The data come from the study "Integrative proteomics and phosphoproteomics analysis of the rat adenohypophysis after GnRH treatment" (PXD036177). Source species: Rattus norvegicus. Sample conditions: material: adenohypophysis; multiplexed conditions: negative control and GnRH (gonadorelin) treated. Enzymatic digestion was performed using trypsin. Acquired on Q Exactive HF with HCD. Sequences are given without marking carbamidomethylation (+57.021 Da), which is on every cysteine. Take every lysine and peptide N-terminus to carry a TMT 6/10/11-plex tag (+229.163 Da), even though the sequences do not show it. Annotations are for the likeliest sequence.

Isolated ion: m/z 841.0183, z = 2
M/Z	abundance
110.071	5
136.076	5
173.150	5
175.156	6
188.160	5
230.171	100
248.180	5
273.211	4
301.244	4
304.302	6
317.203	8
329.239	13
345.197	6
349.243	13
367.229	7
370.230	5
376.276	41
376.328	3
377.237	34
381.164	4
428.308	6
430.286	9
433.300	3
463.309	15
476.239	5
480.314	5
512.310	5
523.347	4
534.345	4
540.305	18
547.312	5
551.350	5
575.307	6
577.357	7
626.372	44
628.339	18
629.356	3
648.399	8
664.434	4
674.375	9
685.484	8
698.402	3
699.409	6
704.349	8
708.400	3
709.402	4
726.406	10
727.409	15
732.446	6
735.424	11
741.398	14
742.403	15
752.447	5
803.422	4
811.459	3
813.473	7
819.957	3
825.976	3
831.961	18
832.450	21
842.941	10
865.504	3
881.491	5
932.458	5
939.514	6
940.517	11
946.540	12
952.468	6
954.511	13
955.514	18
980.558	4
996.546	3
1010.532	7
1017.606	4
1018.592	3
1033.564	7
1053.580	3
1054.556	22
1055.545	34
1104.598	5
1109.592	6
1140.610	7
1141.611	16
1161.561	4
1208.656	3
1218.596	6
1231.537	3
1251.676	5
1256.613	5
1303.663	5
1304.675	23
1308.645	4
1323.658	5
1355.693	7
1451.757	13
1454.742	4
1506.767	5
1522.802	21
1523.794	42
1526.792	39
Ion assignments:
* 110.071 = immonium H
* 230.171 = intact tag
* 367.229 = b1
* 376.276 = y1
* 480.314 = b2
* 523.347 = a3
* 547.312 = b8(2+)
* 551.350 = b3
* 664.434 = b4
* 685.484 = y4
* 865.504 = b6
* 996.546 = b7
* 1017.606 = y7
Candidate: HLAISNMPLVK, 0.90
PTMs: only the fixed ones; Molecular formula: C71[13C]8H135N17[15N]2O18S; Precursor mass error: +3.5 ppm; Intensity explained: 19%; Bond coverage: 8 of 10; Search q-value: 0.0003; Precursor neutral mass: 1680.022 Da
Probable co-eluting peptide: FYSVNVDYSK/2 at m/z 840.46, with y2 463.309, b2 540.305, y3 626.372, b4 726.406, y4 741.398, b6 939.514, y6 954.511, y7 1053.580, y8 1140.610